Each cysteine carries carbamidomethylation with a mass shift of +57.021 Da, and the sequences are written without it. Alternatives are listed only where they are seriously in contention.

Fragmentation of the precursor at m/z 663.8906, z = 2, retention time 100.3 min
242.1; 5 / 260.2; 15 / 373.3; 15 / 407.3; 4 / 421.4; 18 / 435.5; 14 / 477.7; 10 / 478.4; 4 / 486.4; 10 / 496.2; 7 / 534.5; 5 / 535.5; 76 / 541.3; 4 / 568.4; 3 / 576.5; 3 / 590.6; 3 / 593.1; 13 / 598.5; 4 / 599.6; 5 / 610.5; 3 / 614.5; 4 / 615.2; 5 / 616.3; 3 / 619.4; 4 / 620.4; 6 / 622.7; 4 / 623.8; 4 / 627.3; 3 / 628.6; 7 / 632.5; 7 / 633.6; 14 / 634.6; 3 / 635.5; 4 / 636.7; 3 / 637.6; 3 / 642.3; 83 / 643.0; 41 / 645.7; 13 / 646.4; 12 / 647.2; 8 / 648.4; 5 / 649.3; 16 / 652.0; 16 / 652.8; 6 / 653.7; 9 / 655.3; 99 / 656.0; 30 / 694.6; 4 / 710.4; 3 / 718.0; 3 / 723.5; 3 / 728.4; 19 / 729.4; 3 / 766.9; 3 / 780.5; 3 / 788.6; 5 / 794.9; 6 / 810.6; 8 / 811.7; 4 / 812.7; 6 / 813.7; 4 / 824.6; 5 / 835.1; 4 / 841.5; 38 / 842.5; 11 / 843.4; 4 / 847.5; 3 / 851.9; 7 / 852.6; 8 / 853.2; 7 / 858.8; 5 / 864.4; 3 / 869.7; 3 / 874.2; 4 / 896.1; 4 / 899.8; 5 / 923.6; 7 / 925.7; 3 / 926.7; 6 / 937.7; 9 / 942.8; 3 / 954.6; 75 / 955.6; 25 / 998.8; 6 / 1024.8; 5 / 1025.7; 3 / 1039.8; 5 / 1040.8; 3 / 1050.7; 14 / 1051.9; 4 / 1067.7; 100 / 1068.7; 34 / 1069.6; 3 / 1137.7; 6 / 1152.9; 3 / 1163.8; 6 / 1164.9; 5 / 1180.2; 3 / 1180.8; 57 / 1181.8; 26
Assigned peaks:
m/z 1067.7: b9
m/z 655.3: prec-H2O²⁺
m/z 535.5: y9²⁺
m/z 954.6: b8
m/z 1180.8: b10
m/z 841.5: b7
m/z 1068.7: b9 13C
m/z 1181.8: b10 13C
m/z 955.6: b8 13C
m/z 728.4: b6
m/z 421.4: b7²⁺
m/z 373.3: y3
m/z 260.2: y2
m/z 1050.7: b9-NH3
m/z 435.5: y7²⁺
m/z 593.1: y10²⁺
m/z 842.5: b7 13C
m/z 486.4: y4
m/z 998.8: y8
m/z 1163.8: b10-NH3
m/z 1164.9: b10-NH3 13C
m/z 824.6: b7-NH3
m/z 1051.9: b9-NH3 13C
m/z 710.4: b6-H2O
m/z 729.4: b6 13C
m/z 869.7: y7
Best candidate: [+43.0058]-VDAERNLLLIK [90%]
Modified residues: carbamylation on the N-terminus
Elemental formula: C58H103N17O18
Precursor mass error: -0.0 ppm
Explained intensity: 56%
Bonds covered: 9 of 10
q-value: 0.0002
Protein match: Large ribosomal subunit protein uL3 (rplC, P42920)
Position in protein: 179-189
Measured neutral mass: 1325.767 Da

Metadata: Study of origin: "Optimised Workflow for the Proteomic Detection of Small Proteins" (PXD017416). The sample derives from Bacillus subtilis subsp. subtilis str. 168. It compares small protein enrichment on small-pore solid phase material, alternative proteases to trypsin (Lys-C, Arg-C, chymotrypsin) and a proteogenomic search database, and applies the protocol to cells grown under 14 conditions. Conditions of this sample: strain: 168 trp+; material: cells; extract: Lys-C digest; method: LTQ Orbitrap Elite, CID. Peptides were produced with trypsin as the protease. Precursor fragmentation: CID. Fragment m/z values are accurate only to about 0.5.